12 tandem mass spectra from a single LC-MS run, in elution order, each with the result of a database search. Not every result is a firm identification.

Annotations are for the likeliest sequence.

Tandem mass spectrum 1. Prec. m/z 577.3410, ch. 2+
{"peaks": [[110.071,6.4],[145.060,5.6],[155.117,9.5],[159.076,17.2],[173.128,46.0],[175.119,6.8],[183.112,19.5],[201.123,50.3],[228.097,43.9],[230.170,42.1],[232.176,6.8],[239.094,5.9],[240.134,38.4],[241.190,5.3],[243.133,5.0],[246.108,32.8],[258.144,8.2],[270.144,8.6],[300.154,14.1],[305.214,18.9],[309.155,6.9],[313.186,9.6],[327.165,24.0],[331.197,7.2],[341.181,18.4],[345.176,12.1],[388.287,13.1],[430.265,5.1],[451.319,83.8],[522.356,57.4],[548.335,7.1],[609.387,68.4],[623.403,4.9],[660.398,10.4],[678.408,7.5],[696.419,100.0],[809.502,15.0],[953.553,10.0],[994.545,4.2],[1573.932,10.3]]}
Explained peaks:
y1+ +K[TMTpro]: 451.319
y2+ +A: 522.356
y3+ +S: 609.387
y4+ +S: 696.419
y5+ +L: 809.502
y7+ +GS: 953.553
b2+ +VT: 201.123
b3+ +G: 258.144
b4+ +S: 345.176
y4-H2O+: 678.408
b2-H2O+: 183.112
b3-H2O+: 240.134
b4-H2O+: 327.165
a2+: 173.128
int GS: 145.060
int TG: 159.076
int TGS-H2O: 228.097
int TGS: 246.108
intact tag: 305.214
Potential peptides:
* VTGSLSSAK[TMTpro], secure
Calculated monoisotopic mass: 1152.6675 Da
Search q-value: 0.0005

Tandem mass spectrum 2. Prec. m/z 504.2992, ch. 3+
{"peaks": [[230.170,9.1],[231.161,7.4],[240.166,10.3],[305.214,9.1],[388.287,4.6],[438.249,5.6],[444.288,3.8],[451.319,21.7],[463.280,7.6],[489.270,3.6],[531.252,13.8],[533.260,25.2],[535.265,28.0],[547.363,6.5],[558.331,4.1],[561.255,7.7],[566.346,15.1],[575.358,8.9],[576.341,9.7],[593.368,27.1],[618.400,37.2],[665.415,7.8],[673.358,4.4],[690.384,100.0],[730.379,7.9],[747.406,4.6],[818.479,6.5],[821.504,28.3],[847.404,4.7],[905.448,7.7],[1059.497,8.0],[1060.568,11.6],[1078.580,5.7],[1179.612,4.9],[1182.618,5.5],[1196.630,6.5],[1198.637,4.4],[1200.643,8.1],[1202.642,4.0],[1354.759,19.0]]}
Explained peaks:
y1+ +K[TMTpro]: 451.319
y2+ +D: 566.346
y3+ +V: 665.415
y5+ +GV: 821.504
b1++ +[TMTpro]-R: 231.161
b2+ +N: 575.358
b3+ +N[Deamidated]: 690.384
b4+ +G: 747.406
b7+ +VVD: 1060.568
b2-NH3+: 558.331
b3-NH3+: 673.358
b4-NH3+: 730.379
a2+: 547.363
intact tag: 305.214
Potential peptides:
* [TMTpro]-RNN[Deamidated]GVVDK[TMTpro], secure
Calculated monoisotopic mass: 1509.8760 Da

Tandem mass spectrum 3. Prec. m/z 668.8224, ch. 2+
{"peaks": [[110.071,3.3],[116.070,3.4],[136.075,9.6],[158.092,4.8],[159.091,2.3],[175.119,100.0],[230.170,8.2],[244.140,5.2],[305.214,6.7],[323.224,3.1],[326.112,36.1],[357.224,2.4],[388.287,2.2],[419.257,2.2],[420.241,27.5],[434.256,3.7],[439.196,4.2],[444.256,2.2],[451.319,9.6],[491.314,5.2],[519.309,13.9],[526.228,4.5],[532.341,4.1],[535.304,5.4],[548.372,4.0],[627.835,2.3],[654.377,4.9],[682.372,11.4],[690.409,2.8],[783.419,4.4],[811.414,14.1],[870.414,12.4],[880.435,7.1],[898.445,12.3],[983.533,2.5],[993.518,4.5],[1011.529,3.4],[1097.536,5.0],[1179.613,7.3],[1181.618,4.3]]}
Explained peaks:
y1+ +R: 175.119
y2+ +C[Trioxidation]: 326.112
y3+ +L: 439.196
y4+ +S: 526.228
b1+ +[TMTpro]-D: 420.241
b2+ +V: 519.309
b3+ +Y: 682.372
b4+ +E: 811.414
b5+ +S: 898.445
b6+ +L: 1011.529
y1-NH3+: 158.092
b5-H2O+: 880.435
b6-H2O+: 993.518
a2+: 491.314
a3+: 654.377
a4+: 783.419
a6+: 983.533
imm(Y): 136.075
intact tag: 305.214
Potential peptides:
* [TMTpro]-DVYESLC[Trioxidation]R, probable
Calculated monoisotopic mass: 1335.6301 Da
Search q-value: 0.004

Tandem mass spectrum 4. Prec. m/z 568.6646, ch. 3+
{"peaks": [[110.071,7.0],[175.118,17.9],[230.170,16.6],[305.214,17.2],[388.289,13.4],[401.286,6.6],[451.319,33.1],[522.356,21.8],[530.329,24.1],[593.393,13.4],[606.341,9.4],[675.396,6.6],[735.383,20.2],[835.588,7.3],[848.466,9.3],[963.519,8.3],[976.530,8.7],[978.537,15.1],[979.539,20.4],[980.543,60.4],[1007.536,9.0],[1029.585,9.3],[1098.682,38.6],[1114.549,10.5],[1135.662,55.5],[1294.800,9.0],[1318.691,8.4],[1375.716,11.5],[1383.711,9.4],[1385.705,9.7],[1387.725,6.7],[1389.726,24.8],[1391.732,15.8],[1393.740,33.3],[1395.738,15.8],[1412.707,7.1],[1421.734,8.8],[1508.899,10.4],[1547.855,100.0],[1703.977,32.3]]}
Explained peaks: none
Potential peptides: none found

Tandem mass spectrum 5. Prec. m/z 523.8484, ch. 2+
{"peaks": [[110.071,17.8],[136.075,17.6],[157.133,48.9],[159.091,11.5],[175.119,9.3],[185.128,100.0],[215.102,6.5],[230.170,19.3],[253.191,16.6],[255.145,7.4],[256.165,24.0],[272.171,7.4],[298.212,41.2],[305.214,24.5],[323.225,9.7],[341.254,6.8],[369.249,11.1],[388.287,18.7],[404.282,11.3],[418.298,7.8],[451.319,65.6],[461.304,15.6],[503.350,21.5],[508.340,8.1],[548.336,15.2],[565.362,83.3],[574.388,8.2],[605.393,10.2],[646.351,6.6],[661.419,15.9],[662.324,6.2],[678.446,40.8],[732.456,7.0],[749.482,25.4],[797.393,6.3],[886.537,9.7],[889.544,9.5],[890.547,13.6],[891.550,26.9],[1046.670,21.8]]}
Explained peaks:
y1+ +K[TMTpro]: 451.319
y2+ +N: 565.362
y3+ +L: 678.446
y4+ +A: 749.482
b2+ +LA: 185.128
b3+ +L: 298.212
b4+ +A: 369.249
y2-NH3+: 548.336
y3-NH3+: 661.419
y4-NH3+: 732.456
a2+: 157.133
a4+: 341.254
int ALA: 256.165
intact tag: 305.214
Potential peptides:
* LALALNK[TMTpro], favoured
* IALALNK[TMTpro], outside chance
I/L variants: identical fragment masses.

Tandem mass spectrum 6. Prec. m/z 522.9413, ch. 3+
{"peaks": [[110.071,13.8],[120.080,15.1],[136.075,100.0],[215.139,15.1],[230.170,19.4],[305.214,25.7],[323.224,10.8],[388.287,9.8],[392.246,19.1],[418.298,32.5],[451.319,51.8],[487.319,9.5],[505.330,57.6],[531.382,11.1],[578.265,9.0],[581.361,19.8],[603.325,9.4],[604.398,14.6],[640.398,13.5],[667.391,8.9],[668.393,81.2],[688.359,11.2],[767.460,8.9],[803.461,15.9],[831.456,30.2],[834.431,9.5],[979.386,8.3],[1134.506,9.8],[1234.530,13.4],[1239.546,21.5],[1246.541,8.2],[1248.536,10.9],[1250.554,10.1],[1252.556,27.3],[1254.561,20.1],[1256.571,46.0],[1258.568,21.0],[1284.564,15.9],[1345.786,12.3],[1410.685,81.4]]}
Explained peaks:
y1+ +K[TMTpro]: 451.319
b4+: 834.431
intact tag: 305.214
Potential peptides:
* [TMTpro]-WEVDEMK[TMTpro], carrying a sodium ion in place of a proton (+21.982 Da) at an undetermined site, outside chance

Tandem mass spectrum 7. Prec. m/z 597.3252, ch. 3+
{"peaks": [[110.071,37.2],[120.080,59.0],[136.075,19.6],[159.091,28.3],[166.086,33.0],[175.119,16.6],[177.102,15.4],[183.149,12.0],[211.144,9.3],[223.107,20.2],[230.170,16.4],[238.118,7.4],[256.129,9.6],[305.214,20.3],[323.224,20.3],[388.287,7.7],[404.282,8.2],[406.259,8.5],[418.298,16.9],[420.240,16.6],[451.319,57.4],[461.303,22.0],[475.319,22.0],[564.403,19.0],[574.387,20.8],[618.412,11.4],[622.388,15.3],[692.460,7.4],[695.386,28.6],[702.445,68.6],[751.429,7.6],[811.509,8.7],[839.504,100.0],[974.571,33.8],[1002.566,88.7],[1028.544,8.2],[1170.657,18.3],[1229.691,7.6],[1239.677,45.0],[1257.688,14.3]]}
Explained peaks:
y1+ +R: 175.119
y5+: 695.386
b1+ +[TMTpro]-L: 418.298
b2+ +G: 475.319
b3+ +F: 622.388
b4+ +E: 751.429
imm(F): 120.080
imm(Y): 136.075
intact tag: 305.214
Potential peptides:
* [TMTpro]-LGFEGGQTPFYIR via the M+1 peak, favoured

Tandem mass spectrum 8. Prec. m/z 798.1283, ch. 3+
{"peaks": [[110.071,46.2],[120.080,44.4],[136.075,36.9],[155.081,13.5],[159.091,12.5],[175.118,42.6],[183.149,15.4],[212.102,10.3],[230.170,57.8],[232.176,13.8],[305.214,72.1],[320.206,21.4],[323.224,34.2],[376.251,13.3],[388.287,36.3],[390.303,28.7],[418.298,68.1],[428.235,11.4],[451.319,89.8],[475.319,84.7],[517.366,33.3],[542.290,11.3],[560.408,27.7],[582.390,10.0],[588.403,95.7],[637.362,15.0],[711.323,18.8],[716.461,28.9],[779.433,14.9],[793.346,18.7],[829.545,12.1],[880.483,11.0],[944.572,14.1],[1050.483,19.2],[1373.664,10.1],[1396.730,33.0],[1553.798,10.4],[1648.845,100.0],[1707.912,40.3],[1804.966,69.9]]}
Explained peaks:
y1+ +K[TMTpro]: 451.319
y9+: 1396.730
y12+ +PLT: 1707.912
y13+ +P: 1804.966
b1+ +[TMTpro]-L: 418.298
b2+ +G: 475.319
b3+ +L: 588.403
a1+: 390.303
a3+: 560.408
intact tag: 305.214
Potential peptides:
* [TMTpro]-LGLPPLTPEQQEALQK[TMTpro], carrying a sodium ion in place of a proton (+21.982 Da) at an undetermined site, uncertain

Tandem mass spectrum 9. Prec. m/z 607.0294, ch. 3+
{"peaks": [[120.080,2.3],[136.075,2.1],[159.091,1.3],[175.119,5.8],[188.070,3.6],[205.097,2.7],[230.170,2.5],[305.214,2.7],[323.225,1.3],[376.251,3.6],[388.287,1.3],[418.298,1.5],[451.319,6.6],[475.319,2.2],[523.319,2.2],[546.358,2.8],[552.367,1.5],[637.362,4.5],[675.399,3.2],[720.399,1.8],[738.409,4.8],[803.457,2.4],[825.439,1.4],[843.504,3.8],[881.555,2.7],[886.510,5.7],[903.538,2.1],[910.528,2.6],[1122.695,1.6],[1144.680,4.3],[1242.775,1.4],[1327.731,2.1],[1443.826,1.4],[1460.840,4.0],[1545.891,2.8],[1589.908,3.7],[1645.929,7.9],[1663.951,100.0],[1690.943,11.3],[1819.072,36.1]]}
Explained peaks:
y1+ +R: 175.119
y8+: 881.555
y10+ +QI: 1122.695
y11++ +E[Cation:Na]: 637.362
y13+ +VA: 1443.826
b1+ +[TMTpro]-A: 376.251
b2+ +V: 475.319
b3+ +A: 546.358
b5+ +E[Cation:Na]Q: 825.439
b12+: 1545.891
y12-NH3+: 1327.731
precursor+: 1819.072
intact tag: 305.214
Potential peptides:
* [TMTpro]-AVAEQIPLLVQGVR plus a sodium ion in place of a proton (+21.982 Da), site not determined, uncertain

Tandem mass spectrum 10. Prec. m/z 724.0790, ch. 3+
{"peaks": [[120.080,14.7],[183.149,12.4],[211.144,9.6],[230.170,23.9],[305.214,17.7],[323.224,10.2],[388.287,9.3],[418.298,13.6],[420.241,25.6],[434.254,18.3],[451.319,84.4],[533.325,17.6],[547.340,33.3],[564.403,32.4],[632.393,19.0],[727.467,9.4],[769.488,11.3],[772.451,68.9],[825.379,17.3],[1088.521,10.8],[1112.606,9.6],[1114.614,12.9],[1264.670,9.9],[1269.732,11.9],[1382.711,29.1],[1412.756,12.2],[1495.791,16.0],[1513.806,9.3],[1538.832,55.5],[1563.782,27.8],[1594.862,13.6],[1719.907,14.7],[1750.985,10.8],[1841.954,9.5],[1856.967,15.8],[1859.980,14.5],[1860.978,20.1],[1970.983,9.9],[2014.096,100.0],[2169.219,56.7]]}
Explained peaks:
y1+ +K[TMTpro]: 451.319
y9+: 1269.732
y12+ +PGD: 1538.832
y14+ +IV: 1750.985
b1+ +[TMTpro]-D: 420.241
b2+ +I: 533.325
b3+ +V: 632.393
b9+: 1264.670
b14+: 1719.907
intact tag: 305.214
Potential peptides:
* [TMTpro]-DIVPGDIVEIAVGDK[TMTpro] + a sodium ion in place of a proton (+21.982 Da) (site open), uncertain

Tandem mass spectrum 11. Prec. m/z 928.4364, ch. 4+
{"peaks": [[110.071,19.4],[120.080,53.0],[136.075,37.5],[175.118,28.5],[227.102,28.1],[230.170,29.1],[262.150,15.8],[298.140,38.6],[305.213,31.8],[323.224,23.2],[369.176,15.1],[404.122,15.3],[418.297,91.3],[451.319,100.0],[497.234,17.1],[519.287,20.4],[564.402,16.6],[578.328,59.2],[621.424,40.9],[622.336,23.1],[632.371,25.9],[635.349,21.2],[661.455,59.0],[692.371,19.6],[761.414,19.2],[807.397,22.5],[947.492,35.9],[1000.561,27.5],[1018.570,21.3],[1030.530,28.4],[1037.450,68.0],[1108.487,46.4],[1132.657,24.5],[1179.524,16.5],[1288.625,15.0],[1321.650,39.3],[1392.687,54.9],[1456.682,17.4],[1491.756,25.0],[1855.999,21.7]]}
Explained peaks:
y1+ +R: 175.118
y2+ +S: 262.150
y5+ +SAV: 519.287
y6+ +L: 632.371
y7+ +E: 761.414
y8+ +W: 947.492
y12+: 1456.682
b1+ +[TMTpro]-L: 418.297
b2+ +C[Carbamidomethyl]: 578.328
b3+ +G: 635.349
b4+ +G: 692.371
b5+ +D: 807.397
b7+ +DD: 1037.450
b8+ +A: 1108.487
b9+ +A: 1179.524
y9-CH4SO+: 1030.530
y11-CH4SO+: 1321.650
y12-CH4SO+: 1392.687
y13-CH4SO+: 1491.756
int PE: 227.102
int PEA: 298.140
int PEAA: 369.176
int PEAAQ: 497.234
imm(F): 120.080
imm(Y): 136.075
intact tag: 305.213
Potential peptides:
* [TMTpro]-LC[Carbamidomethyl]GGDDDAAGQFFPEAAQVAYQM[Oxidation]WELSAVSR via the M+1 peak, secure
Calculated monoisotopic mass: 3708.7149 Da
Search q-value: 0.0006

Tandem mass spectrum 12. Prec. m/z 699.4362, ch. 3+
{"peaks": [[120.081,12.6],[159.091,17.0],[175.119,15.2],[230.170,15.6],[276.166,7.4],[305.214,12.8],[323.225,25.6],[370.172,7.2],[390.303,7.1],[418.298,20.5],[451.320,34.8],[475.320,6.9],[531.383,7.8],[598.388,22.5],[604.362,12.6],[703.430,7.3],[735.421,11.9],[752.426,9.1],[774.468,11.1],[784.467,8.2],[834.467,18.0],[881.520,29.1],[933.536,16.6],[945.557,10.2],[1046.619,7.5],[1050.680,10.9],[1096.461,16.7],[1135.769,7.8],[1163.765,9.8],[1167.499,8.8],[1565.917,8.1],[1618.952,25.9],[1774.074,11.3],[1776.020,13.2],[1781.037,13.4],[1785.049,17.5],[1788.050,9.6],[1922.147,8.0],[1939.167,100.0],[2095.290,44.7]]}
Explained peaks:
y1+ +K[TMTpro]: 451.320
y5+: 881.520
b3+ +[TMTpro]-ELR: 703.430
b5+ +EI: 945.557
intact tag: 305.214
Potential peptides:
* [TMTpro]-ELREILRTVETK[TMTpro] via the M+1 peak, outside chance
* [TMTpro]-IITMRVATAK[TMTpro]DLR, outside chance
Another sequence also explains some of the peaks.

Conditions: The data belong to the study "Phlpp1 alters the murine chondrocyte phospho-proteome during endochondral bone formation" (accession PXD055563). Sample from Mus musculus. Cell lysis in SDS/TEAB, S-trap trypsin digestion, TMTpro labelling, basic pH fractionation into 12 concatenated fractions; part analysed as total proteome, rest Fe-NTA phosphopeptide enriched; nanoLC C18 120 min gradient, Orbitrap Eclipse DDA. Experimental condition: material: chondrocytes; extract: total protein (unenriched); fraction: 12. Digest: trypsin.